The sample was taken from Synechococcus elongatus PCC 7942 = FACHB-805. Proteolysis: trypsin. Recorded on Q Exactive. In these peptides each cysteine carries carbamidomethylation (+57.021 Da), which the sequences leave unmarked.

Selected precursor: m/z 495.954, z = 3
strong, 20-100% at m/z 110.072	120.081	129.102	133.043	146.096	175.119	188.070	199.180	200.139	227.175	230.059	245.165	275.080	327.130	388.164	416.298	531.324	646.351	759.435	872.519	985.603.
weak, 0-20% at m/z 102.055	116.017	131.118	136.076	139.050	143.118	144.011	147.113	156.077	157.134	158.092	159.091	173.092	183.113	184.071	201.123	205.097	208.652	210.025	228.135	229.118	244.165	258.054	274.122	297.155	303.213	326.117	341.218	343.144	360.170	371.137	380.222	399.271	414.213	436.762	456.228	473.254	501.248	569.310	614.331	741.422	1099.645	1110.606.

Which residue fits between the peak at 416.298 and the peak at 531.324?
Measured gap 115.026 versus residue mass 115.027: a match to aspartate (D).

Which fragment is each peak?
{"y1 +R": 175.119, "y2 +K": 303.213, "y3 +L": 416.298, "y3 2+": 208.652, "y4 +D": 531.324, "y5 +D": 646.351, "y6 +L": 759.435, "y6 2+": 380.222, "y7 +L": 872.519, "y7 2+": 436.762, "y8 +L": 985.603, "y9 +N": 1099.645, "b2 +LL": 227.175, "b4 +CN": 501.248, "b5 +L": 614.331, "y1-NH3": 158.092, "y3-NH3": 399.271, "y3-NH3 2+": 200.139, "y6-H2O": 741.422, "a2": 199.180, "a4": 473.254, "internal LD-CO": 201.123, "internal NL": 228.135, "internal LD": 229.118, "internal LC": 274.122, "internal CN": 275.080, "internal NLL": 341.218, "internal LCN": 388.164, "immonium C(cam)": 133.043}

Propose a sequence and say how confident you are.
* LLCNLLLDDLKR, 99%

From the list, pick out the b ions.
b2, b4 and b5.